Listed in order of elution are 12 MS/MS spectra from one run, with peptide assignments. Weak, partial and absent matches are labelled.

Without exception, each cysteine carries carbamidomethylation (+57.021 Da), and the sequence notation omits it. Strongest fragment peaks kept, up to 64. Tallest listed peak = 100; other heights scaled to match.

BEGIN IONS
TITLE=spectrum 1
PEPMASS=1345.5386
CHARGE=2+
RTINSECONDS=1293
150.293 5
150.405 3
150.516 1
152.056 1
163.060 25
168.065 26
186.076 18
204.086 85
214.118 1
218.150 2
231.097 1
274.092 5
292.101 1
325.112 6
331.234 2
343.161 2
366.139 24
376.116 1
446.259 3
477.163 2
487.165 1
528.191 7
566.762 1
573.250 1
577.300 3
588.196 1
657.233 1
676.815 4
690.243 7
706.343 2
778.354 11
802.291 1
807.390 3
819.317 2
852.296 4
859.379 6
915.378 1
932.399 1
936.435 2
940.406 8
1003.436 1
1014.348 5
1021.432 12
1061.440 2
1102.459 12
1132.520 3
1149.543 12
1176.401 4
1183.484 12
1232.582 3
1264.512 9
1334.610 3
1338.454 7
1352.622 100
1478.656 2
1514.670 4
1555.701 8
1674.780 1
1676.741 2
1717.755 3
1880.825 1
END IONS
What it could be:
1. VNETEMDIAK carrying about 1541 Da of N-glycan of unsettled composition (prob. 90%)
Fragment ions: {"1352.622": "Y1", "204.086": "HexNAc oxonium", "168.065": "HexNAc-2H2O oxonium", "366.139": "HexHexNAc oxonium", "186.076": "HexNAc-H2O oxonium", "1021.432": "Y5²⁺", "1149.543": "Y0", "778.354": "Y2²⁺", "1555.701": "Y2", "940.406": "Y4²⁺", "528.191": "Hex2HexNAc oxonium", "859.379": "Y3²⁺", "676.815": "Y1²⁺", "1717.755": "Y3", "577.300": "y5", "446.259": "y4", "807.390": "y7", "819.317": "b7", "218.150": "y2", "331.234": "y3", "936.435": "y8", "343.161": "b3", "706.343": "y6", "477.163": "TEMD internal", "915.378": "b8-NH3", "573.250": "b5", "231.097": "ET internal", "214.118": "b2", "802.291": "b7-NH3", "932.399": "b8", "1003.436": "b9", "376.116": "EMD internal"}

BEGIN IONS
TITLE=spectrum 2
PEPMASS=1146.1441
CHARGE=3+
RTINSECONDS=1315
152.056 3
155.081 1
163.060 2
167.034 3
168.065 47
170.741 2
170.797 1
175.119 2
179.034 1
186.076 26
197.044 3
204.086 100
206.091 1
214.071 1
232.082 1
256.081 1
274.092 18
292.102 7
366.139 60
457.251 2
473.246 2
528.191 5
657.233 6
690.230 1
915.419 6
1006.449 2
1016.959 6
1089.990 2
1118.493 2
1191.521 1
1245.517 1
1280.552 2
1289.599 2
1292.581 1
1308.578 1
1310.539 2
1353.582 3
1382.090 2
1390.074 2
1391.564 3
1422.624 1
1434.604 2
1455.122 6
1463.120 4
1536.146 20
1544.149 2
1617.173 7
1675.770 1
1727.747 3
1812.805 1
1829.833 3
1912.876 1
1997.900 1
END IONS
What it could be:
1. GPPGVNGTQGFQGCPGQR carrying about 1623 Da of N-glycan of unsettled composition (prob. 90%)
Fragment ions: {"204.086": "HexNAc oxonium", "366.139": "HexHexNAc oxonium", "168.065": "HexNAc-2H2O oxonium", "186.076": "HexNAc-H2O oxonium", "528.191": "Hex2HexNAc oxonium", "1353.582": "Y5²⁺", "457.251": "y4", "175.119": "y1", "1006.449": "y9", "155.081": "b2", "1191.521": "Y3²⁺", "1292.581": "y12"}

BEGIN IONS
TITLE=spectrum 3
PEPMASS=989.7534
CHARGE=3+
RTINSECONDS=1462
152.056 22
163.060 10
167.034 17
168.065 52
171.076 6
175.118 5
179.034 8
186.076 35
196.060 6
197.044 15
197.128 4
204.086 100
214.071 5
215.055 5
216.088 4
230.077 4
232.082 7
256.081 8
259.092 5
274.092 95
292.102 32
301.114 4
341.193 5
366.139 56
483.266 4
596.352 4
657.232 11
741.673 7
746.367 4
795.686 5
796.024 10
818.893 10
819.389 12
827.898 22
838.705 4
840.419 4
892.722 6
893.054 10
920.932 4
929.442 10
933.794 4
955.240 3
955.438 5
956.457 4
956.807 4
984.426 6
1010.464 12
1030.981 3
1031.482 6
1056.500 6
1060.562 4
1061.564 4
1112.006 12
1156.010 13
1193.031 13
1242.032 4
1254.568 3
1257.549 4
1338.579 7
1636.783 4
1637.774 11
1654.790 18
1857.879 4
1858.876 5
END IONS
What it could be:
1. QLEEVT[Glycan:O-HexNAc2Hex2NeuAc2]DEDIAAHGK (prob. 90%)
Fragment ions: {"204.086": "HexNAc oxonium", "274.092": "NeuAc-H2O oxonium", "366.139": "HexHexNAc oxonium", "168.065": "HexNAc-2H2O oxonium", "186.076": "HexNAc-H2O oxonium", "292.102": "NeuAc oxonium", "827.898": "Y0²⁺", "1654.790": "Y0", "657.232": "HexHexNAcNeuAc oxonium", "929.442": "Y1²⁺", "1056.500": "y10", "341.193": "y3", "1858.876": "Y1 isotope", "259.092": "EE internal", "955.438": "y9", "1857.879": "Y1", "483.266": "y5", "840.419": "y8", "596.352": "y6"}

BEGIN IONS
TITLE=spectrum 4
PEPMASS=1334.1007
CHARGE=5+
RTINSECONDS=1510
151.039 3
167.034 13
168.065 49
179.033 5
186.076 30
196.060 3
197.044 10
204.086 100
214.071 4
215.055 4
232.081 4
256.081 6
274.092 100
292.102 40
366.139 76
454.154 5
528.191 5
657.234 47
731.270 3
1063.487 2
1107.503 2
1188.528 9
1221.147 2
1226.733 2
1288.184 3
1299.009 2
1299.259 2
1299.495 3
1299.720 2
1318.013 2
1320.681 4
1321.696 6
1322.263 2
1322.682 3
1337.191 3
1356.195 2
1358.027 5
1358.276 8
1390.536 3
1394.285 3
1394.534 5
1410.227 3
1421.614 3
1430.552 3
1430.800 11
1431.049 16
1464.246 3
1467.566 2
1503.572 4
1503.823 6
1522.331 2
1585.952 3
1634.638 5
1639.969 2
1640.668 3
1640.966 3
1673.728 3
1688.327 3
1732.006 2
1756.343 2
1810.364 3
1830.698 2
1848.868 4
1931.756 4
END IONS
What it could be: no peptide assigned

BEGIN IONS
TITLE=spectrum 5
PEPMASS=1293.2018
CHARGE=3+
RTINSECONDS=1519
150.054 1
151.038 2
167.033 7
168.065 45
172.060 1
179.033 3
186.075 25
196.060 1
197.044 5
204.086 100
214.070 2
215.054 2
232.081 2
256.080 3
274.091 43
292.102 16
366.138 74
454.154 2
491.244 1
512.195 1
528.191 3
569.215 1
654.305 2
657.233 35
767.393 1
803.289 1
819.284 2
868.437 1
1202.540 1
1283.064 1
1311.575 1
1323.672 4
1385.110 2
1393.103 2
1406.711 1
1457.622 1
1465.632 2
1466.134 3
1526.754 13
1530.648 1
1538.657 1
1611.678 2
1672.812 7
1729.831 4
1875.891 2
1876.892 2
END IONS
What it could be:
1. IVN[Glycan:HexNAc5Hex5Fuc1NeuAc2]ETLYENTK (prob. 90%)
Fragment ions: {"204.086": "HexNAc oxonium", "366.138": "HexHexNAc oxonium", "168.065": "HexNAc-2H2O oxonium", "274.091": "NeuAc-H2O oxonium", "657.233": "HexHexNAcNeuAc oxonium", "186.075": "HexNAc-H2O oxonium", "292.102": "NeuAc oxonium", "1526.754": "Y1", "1672.812": "Y1+Fuc", "1323.672": "Y0", "1729.831": "Y2", "528.191": "Hex2HexNAc oxonium", "1876.892": "Y2+Fuc isotope", "654.305": "y5", "1875.891": "Y2+Fuc", "491.244": "y4", "767.393": "y6", "512.195": "HexHexNAcFuc oxonium", "868.437": "y7"}

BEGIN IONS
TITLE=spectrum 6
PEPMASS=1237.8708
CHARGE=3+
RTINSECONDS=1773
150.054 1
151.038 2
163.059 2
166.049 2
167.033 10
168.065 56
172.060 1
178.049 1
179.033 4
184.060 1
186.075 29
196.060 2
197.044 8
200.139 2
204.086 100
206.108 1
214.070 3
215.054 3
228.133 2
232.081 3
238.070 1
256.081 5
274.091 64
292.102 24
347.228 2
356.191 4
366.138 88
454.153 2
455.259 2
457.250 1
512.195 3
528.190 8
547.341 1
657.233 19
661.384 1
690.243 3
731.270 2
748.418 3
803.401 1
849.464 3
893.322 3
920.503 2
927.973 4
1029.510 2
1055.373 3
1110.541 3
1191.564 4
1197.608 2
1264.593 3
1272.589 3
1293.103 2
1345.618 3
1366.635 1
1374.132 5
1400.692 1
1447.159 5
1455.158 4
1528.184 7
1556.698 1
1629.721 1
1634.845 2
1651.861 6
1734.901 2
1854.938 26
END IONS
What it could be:
1. NLQVYN[Glycan:HexNAc4Hex5Fuc1NeuAc1]ATSNSLTVK (prob. 90%)
Fragment ions: {"204.086": "HexNAc oxonium", "366.138": "HexHexNAc oxonium", "274.091": "NeuAc-H2O oxonium", "168.065": "HexNAc-2H2O oxonium", "186.075": "HexNAc-H2O oxonium", "1854.938": "Y1", "292.102": "NeuAc oxonium", "657.233": "HexHexNAcNeuAc oxonium", "528.190": "Hex2HexNAc oxonium", "1651.861": "Y0", "927.973": "Y1²⁺", "356.191": "b3", "1191.564": "Y4²⁺", "1272.589": "Y5²⁺", "512.195": "HexHexNAcFuc oxonium", "849.464": "y8", "1110.541": "Y3²⁺", "748.418": "y7", "455.259": "b4", "200.139": "a2", "920.503": "y9", "347.228": "y3", "1029.510": "Y2²⁺", "228.133": "b2", "1197.608": "y11", "661.384": "y6", "547.341": "y5", "803.401": "b7"}

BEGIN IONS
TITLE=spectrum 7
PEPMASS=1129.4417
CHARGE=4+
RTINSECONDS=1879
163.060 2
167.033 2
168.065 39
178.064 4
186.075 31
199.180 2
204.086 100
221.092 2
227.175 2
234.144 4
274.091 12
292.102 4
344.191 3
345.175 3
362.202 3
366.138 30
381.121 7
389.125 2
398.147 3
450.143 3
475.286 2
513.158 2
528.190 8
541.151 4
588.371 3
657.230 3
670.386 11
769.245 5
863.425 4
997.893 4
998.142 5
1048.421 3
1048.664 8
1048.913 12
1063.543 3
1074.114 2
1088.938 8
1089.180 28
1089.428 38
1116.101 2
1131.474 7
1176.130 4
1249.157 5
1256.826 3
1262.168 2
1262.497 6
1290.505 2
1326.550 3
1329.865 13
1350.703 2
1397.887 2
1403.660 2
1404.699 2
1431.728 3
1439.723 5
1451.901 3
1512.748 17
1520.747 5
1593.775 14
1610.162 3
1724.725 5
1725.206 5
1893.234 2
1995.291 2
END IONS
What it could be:
1. YGCCPMPNATCCSDHLHCCPQDTVCDLIQSK carrying about 730 Da of N-glycan of unsettled composition (prob. 90%)
Fragment ions: {"204.086": "HexNAc oxonium", "168.065": "HexNAc-2H2O oxonium", "186.075": "HexNAc-H2O oxonium", "366.138": "HexHexNAc oxonium", "1329.865": "Y1³⁺", "1048.913": "Y2⁴⁺ 2nd isotope", "1048.664": "Y2⁴⁺ isotope", "528.190": "Hex2HexNAc oxonium", "381.121": "b3", "1262.497": "Y0³⁺ isotope", "769.245": "b6", "234.144": "y2", "863.425": "y7", "541.151": "b4", "362.202": "y3", "345.175": "y3-NH3", "588.371": "y5", "1048.421": "Y2⁴⁺", "1063.543": "y9", "344.191": "y3-H2O", "475.286": "y4", "227.175": "LI internal", "513.158": "a4", "1262.168": "Y0³⁺", "221.092": "b2", "199.180": "LI-CO internal"}

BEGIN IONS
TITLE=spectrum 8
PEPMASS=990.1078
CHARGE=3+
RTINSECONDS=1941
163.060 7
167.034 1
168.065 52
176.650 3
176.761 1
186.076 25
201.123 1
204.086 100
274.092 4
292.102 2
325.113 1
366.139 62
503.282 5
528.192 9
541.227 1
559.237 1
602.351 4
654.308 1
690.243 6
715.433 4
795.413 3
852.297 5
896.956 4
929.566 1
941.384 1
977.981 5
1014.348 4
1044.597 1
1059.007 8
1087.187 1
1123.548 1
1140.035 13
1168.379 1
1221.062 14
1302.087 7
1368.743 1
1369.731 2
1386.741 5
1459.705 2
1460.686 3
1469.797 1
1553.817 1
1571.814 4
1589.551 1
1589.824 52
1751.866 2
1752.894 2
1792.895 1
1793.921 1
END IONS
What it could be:
1. EVNDTLLVNELK, glycosylated (about 1582 Da of glycan, composition uncertain) (prob. 90%)
Fragment ions: {"204.086": "HexNAc oxonium", "366.139": "HexHexNAc oxonium", "168.065": "HexNAc-2H2O oxonium", "1589.824": "Y1", "186.076": "HexNAc-H2O oxonium", "1140.035": "Y5²⁺", "528.192": "Hex2HexNAc oxonium", "1059.007": "Y4²⁺", "1386.741": "Y0", "503.282": "y4", "977.981": "Y3²⁺", "602.351": "y5", "896.956": "Y2²⁺", "715.433": "y6", "795.413": "Y1²⁺", "929.566": "y8", "1044.597": "y9", "541.227": "b5-H2O", "201.123": "a2", "1792.895": "Y2", "654.308": "b6-H2O", "559.237": "b5"}

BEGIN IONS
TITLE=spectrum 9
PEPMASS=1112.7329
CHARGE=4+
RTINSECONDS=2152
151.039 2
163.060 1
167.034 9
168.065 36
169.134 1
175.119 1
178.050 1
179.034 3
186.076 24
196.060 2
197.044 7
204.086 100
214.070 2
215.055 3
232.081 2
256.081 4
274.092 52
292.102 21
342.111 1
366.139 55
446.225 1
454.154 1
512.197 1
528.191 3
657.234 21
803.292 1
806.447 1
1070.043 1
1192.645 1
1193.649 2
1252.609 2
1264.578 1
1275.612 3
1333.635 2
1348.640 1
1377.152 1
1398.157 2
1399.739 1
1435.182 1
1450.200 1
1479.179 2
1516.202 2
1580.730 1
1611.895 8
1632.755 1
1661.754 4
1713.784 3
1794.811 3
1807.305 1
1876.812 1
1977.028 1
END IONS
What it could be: no confident match

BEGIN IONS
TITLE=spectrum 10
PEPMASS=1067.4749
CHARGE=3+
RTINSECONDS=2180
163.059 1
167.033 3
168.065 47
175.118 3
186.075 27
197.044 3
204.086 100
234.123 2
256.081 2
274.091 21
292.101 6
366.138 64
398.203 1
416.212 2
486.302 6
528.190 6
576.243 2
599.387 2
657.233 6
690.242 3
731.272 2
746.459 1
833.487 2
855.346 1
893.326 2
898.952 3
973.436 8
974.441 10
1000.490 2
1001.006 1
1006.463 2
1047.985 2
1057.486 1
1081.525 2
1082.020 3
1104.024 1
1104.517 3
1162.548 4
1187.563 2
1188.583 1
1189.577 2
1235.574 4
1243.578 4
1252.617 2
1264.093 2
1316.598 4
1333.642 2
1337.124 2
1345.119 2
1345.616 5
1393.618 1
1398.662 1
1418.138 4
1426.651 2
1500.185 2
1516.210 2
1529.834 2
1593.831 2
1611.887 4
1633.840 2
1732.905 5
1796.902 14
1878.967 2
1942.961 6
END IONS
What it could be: unassigned

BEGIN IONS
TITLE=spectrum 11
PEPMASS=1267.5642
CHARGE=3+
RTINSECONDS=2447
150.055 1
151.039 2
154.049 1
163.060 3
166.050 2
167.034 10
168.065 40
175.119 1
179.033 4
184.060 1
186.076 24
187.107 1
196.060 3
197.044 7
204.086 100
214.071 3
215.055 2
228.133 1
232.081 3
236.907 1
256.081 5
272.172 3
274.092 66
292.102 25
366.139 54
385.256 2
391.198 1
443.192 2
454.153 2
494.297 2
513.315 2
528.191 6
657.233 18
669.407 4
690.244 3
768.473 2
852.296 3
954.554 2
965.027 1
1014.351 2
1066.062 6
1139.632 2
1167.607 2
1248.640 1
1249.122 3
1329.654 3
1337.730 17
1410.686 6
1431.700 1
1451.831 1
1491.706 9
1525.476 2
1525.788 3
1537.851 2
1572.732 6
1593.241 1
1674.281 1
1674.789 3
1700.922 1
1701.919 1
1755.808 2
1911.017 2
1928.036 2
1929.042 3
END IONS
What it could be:
1. LN[Glycan:HexNAc3Hex6NeuAc1]YSLPTGQWVGVQLPR (prob. 90%)
Fragment ions: {"204.086": "HexNAc oxonium", "274.092": "NeuAc-H2O oxonium", "366.139": "HexHexNAc oxonium", "168.065": "HexNAc-2H2O oxonium", "292.102": "NeuAc oxonium", "186.076": "HexNAc-H2O oxonium", "657.233": "HexHexNAcNeuAc oxonium", "1337.730": "y12", "1410.686": "Y5²⁺", "528.191": "Hex2HexNAc oxonium", "1066.062": "Y1²⁺", "669.407": "y6", "1329.654": "Y4²⁺", "272.172": "y2", "1929.042": "Y0 isotope", "1525.788": "b14-H2O", "1167.607": "Y2²⁺", "1928.036": "Y0", "1537.851": "y14", "954.554": "y8", "513.315": "y4", "385.256": "y3", "768.473": "y7", "1139.632": "y10", "175.119": "y1", "1701.919": "y15 isotope", "1248.640": "Y3²⁺", "228.133": "b2", "1700.922": "y15", "391.198": "b3"}

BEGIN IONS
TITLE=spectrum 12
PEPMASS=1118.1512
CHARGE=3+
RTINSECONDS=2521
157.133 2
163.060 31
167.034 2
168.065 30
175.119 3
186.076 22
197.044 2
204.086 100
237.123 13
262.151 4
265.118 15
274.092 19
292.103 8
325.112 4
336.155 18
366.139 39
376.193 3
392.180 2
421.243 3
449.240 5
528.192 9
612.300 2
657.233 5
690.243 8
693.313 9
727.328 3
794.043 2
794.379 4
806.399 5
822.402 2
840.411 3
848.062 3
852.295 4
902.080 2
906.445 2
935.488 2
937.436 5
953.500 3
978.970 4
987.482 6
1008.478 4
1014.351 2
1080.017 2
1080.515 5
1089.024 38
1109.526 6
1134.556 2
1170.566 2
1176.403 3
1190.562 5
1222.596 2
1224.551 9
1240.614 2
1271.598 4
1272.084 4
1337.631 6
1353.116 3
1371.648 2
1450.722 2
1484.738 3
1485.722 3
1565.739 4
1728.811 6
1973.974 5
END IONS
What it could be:
1. TYAIYDLLDTAMINNSR, glycosylated (about 1378 Da of glycan, composition uncertain) (prob. 90%)
Fragment ions: {"204.086": "HexNAc oxonium", "366.139": "HexHexNAc oxonium", "1089.024": "Y1²⁺", "168.065": "HexNAc-2H2O oxonium", "186.076": "HexNAc-H2O oxonium", "336.155": "b3", "265.118": "b2", "237.123": "a2", "528.192": "Hex2HexNAc oxonium", "987.482": "Y0²⁺", "449.240": "b4", "1973.974": "Y0", "1190.562": "Y2²⁺", "1271.598": "Y3²⁺", "262.151": "y2", "794.379": "Y2³⁺ isotope", "421.243": "a4", "840.411": "b7", "376.193": "y3", "727.328": "b6", "1484.738": "b13", "175.119": "y1", "953.500": "b8", "848.062": "Y3³⁺", "902.080": "Y4³⁺", "935.488": "b8-H2O", "1222.596": "b11-H2O", "392.180": "IYD internal", "1371.648": "b12", "822.402": "b7-H2O", "906.445": "y8", "1240.614": "b11", "1134.556": "y10", "612.300": "b5", "794.043": "Y2³⁺"}

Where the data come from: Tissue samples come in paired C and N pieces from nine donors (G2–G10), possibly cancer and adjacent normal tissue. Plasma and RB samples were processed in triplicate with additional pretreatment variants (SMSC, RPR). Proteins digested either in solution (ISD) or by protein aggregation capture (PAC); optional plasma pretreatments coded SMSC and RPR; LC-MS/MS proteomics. The sample was digested using trypsin. How were the ions fragmented? By HCD.